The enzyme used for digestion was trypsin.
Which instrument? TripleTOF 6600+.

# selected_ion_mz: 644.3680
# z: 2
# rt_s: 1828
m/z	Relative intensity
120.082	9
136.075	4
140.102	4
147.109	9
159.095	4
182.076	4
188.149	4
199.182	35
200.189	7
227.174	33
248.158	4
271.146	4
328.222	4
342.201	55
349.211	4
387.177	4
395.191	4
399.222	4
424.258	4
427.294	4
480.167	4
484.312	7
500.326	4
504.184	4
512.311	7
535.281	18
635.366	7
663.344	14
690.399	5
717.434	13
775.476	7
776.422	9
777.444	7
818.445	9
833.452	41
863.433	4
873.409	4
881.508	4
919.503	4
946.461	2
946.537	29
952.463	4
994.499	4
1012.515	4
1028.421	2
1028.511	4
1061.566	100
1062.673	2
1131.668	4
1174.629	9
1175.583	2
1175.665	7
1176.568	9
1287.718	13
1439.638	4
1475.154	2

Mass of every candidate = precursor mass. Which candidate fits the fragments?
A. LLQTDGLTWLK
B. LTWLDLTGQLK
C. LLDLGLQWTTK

C
Matched fragment ions of the b and y series: 4 for A, 1 for B and 12 for C.

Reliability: secure, 99%
What each peak is:
mz,ion
199.182,a(2)
227.174,b(2)
248.158,y(2)
342.201,b(3)
349.211,y(3)
399.222,internal-LDLG
484.312,a(5)
512.311,b(5)
535.281,y(4)
635.366,p-H2O++
663.344,y(5)
776.422,y(6)
833.452,y(7)
946.537,y(8)
1061.566,y(9)
1174.629,y(10)
1287.718,p